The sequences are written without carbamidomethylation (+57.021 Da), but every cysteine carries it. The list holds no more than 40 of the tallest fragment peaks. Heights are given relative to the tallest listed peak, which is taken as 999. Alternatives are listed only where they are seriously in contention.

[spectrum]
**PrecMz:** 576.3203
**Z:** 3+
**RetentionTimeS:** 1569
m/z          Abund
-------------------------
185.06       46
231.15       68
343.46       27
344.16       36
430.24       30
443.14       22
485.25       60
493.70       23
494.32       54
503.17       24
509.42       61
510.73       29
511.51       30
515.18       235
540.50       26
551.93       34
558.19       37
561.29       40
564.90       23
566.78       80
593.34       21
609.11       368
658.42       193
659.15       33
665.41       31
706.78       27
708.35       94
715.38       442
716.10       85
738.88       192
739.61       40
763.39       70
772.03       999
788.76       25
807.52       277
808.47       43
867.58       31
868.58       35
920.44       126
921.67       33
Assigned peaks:
| m/z | ion |
|---|---|
| 185.06 | b2 |
| 511.51 | b5 |
| 515.18 | y13^3 |
| 551.93 | y9^2 |
| 609.11 | y10^2 |
| 658.42 | y11^2 |
| 715.38 | y12^2 |
| 772.03 | y13^2 |
| 807.52 | y14^2 |
Possible peptides:
1. LALNVNDNLNTEIKR (confidence 99%)
Theoretical neutral mass: 1725.9373 Da | Precursor error: +1.0 ppm | Matched intensity: 63% | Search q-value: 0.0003 | Taxon: Acetobacterium wieringae

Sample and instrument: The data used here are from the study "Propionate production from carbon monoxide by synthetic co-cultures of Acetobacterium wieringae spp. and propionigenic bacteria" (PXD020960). Organisms in this study: Acetobacterium wieringae and Anaerotignum neopropionicum DSM 3847. Experimental condition: strain: Acetobacterium wieringae strain JM + Anaerotignum neopropionicum DSM 3847; material: cell pellet; treatment: carbon monoxide with 20 mM acetate; medium: basal medium with 1 mM formate, 0.1 g/L yeast extract, 20 mM acetate, CO/N2/CO2 (50:30:20) headspace; time: day 4; extract: SDS lysate, in-gel trypsin digest; fraction: gel slice 1. Protein cleavage by trypsin. Acquisition: CID on LTQ Orbitrap. Fragment m/z values are accurate only to about 0.5.